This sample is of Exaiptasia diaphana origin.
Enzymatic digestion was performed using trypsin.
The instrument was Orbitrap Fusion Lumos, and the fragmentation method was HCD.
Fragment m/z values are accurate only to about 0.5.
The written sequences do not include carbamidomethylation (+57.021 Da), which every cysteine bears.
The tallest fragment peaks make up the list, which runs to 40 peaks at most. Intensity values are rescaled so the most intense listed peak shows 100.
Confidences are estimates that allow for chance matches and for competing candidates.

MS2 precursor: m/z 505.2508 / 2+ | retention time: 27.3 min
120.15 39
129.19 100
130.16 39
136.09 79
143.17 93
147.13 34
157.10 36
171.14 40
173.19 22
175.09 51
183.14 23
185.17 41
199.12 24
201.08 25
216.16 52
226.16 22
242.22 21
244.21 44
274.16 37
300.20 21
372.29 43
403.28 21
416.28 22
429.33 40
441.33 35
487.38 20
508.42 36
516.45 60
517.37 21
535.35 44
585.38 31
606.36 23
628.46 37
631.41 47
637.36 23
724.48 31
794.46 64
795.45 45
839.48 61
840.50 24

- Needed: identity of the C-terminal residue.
  It is arginine (R).

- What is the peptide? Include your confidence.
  {"TNYDLEVR": "99%"}

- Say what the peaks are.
  175.09 [y1], 274.16 [y2], 403.28 [y3], 516.45 [y4], 631.41 [y5], 794.46 [y6], 216.16 [b2], 157.10 [y1-18], 199.12 [b2-17], 136.09 [immonium Y], 517.37 [y4+i]

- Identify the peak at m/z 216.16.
  m/z 216.16 = b2; the first 2 residues (TN), charge 1+.